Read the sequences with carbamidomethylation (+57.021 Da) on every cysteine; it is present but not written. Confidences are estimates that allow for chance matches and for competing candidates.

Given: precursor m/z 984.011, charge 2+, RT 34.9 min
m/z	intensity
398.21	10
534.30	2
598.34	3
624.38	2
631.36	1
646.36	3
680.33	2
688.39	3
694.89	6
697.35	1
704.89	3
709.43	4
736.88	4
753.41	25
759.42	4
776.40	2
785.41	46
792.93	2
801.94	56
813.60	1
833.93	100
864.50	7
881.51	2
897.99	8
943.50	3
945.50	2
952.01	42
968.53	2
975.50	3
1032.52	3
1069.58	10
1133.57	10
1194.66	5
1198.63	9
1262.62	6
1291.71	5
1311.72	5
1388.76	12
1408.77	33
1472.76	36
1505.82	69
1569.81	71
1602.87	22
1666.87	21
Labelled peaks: 534.30 -> y4, 631.36 -> y5, 688.39 -> y6, 704.89 -> y13-CH4SO^2+, 736.88 -> y13^2+, 753.41 -> y14-CH4SO^2+, 759.42 -> y7, 776.40 -> y14-H2O^2+, 785.41 -> y14^2+, 801.94 -> y15-CH4SO^2+, 833.93 -> y15^2+, 881.51 -> y8-CH4SO, 897.99 -> y16^2+, 945.50 -> y8, 952.01 -> parent-CH4SO^2+, 968.53 -> y9-CH4SO, 975.50 -> parent-NH3^2+, 1032.52 -> y9, 1069.58 -> y10-CH4SO, 1133.57 -> y10, 1198.63 -> y11-CH4SO, 1262.62 -> y11, 1408.77 -> y13-CH4SO, 1472.76 -> y13, 1505.82 -> y14-CH4SO, 1569.81 -> y14, 1602.87 -> y15-CH4SO, 1666.87 -> y15
Peptide matches:
1. GDKPPPLETSWAGPM[Oxidation]VLR: 0.99
Formula: C88H139N23O26S
Intensity explained: 89%
Bonds covered: 12 of 17
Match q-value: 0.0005
Observed mass: 1966.007 Da

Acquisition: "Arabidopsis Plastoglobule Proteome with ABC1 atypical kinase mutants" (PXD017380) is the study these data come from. The biological source of the sample is Arabidopsis thaliana. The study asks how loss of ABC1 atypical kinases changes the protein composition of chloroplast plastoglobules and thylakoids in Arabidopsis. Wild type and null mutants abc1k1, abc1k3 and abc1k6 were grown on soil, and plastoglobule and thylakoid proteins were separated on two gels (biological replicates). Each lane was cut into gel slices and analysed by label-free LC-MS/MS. Sample conditions: strain: Col-0; time: 2.5 weeks growth; medium: soil, 16 hour photoperiod. The digestion used trypsin. The data come from Q Exactive.